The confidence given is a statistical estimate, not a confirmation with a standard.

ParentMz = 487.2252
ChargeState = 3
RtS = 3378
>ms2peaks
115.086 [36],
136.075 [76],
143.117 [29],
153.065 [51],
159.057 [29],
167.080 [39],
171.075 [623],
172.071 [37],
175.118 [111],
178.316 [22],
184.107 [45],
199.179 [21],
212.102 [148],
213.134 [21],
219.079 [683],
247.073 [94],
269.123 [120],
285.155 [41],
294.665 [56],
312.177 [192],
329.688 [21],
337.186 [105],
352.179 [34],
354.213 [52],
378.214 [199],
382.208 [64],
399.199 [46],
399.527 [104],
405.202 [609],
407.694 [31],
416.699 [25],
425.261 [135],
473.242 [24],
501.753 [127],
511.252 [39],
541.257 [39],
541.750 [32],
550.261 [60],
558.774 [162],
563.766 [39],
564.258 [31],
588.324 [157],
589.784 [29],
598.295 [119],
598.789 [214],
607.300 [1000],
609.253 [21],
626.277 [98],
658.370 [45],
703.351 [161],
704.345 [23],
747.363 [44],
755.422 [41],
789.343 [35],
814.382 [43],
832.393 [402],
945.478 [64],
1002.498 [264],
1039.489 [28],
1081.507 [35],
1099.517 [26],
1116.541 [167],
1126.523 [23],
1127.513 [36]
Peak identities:
Imm-Y 136.075
int(NG) 172.071
y1 175.118
int(PN-CO) 184.107
int(PN) 212.102
y3(2+) 213.134
a2 219.079
b2 247.073
int(PNG) 269.123
int(NGI) 285.155
y4(2+) 294.665
y2 312.177
y5(2+) 352.179
int(PNGI) 382.208
y10(3+) 405.202
y6-H2O(2+) 407.694
y6(2+) 416.699
y3 425.261
y7(2+) 473.242
y8(2+) 501.753
int(PNGIE) 511.252
y9-NH3(2+) 550.261
y9(2+) 558.774
y4 588.324
y10-H2O(2+) 598.295
y10-NH3(2+) 598.789
y10(2+) 607.300
int(PNGIED) 626.277
y5 703.351
y6-H2O 814.382
y6 832.393
y7 945.478
y8 1002.498
y9-NH3 1099.517
y9 1116.541
Rank 1: DMPNGIEDYIHR (99%)
Modified residues: none; Elemental formula: C62H94N18O21S; Calculated mass: 1458.6562 Da; Neutral mass: 1458.654 Da; Specificity: one end was not made by the enzyme

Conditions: The study covers Yarrowia lipolytica and Rhodotorula toruloides. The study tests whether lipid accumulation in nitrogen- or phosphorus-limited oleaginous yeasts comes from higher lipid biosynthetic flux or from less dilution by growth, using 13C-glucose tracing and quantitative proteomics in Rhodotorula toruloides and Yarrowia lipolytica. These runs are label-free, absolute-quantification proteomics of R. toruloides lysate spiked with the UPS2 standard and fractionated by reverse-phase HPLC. The sample: strain: IFO0880; material: cells; method: label-free data-dependent acquisition, Orbitrap Fusion Lumos. For digestion, trypsin was used. The experiment used HCD for fragmentation.